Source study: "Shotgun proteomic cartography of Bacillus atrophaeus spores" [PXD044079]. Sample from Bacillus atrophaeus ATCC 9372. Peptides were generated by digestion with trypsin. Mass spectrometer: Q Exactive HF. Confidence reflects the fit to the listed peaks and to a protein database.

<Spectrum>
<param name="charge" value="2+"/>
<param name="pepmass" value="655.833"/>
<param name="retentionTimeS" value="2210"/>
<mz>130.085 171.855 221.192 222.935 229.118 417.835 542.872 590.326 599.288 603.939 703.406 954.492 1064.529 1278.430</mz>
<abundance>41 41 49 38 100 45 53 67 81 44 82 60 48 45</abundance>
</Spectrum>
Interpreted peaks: 590.326 [y5], 703.406 [y6 +L], 599.288 [y10²⁺], 229.118 [b2 +ID], 130.085 [y1-NH3], 1064.529 [y9-H2O]
Assignment: IDESYLSNNKK
Reliability: 90%
Modifications: none; Share of listed intensity explained: 53%; Backbone bonds with an ion: 4 of 10; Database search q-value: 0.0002; Residues whose order the peaks leave open: E3-Y5, S7-K11